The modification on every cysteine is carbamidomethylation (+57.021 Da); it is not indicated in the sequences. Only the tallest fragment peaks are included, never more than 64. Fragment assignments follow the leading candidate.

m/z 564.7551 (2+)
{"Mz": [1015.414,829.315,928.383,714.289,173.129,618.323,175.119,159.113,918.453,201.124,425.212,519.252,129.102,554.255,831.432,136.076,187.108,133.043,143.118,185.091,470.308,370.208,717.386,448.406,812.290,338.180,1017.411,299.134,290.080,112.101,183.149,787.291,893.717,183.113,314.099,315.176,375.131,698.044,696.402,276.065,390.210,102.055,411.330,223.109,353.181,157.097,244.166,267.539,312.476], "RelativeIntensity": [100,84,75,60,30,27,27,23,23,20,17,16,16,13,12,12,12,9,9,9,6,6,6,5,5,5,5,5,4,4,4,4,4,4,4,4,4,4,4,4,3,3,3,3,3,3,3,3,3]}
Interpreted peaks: {"immonium E": 102.055, "immonium C(cam)": 133.043, "immonium Y": 136.076, "int SV-CO": 159.113, "a2+": 173.129, "y1+": 175.119, "b2-H2O+": 183.113, "int SV": 187.108, "b2+": 201.124, "int DC": 276.065, "int CE": 290.080, "y2+": 338.180, "int VDC": 375.131, "y3+": 425.212, "y4+": 554.255, "y5+": 714.289, "y6-NH3+": 812.290, "y6+": 829.315, "y7+": 928.383, "y8+": 1015.414}
Match: ISVDCESYR, 99%
Theoretical neutral mass: 1127.4917 Da
Error: +3.5 ppm
Bonds covered: 8 of 8
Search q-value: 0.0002
Protein: RNA-binding protein KhpB (khpB, S6A2C2)
Observed mass: 1127.496 Da

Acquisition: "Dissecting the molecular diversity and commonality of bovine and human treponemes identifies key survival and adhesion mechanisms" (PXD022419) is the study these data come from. The sample was digested using trypsin. Acquired on Q Exactive.